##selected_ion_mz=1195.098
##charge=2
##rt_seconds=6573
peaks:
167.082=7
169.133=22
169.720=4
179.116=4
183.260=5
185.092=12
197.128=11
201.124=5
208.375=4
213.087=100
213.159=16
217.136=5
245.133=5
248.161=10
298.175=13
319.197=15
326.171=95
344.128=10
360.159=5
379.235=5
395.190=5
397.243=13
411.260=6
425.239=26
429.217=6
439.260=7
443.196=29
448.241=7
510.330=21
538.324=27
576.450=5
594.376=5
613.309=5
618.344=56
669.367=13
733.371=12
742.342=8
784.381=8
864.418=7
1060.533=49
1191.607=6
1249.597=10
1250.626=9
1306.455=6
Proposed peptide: LMPDIVLMDIGMPVMDGLEATK (fairly high, 90%)
Mods: none; Chemical formula: C104H177N23O32S4; Theoretical neutral mass: 2388.1813 Da; Matched intensity: 53%; Backbone bonds with an ion: 9 of 21; Species: Priestia megaterium
Labelled peaks: 248.16: y(2) | 319.20: y(3) | 448.24: y(4) | 618.34: y(6) | 733.37: y(7) | 864.42: y(8) | 1060.53: y(10) | 245.13: b(2) | 669.37: b(6) | 217.14: a(2) | 326.17: PDI internal | 344.13: MPD internal | 360.16: LMD internal | 425.24: PDIV internal | 443.20: PVMD internal | 538.32: PDIVL internal

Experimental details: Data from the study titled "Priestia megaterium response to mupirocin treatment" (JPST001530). Sample origin: Priestia megaterium NBRC 15308 = ATCC 14581. Experimental condition: strain: NBRC 15308 (ATCC 14581). Protease used: trypsin. Tandem mass spectra were obtained on Q Exactive.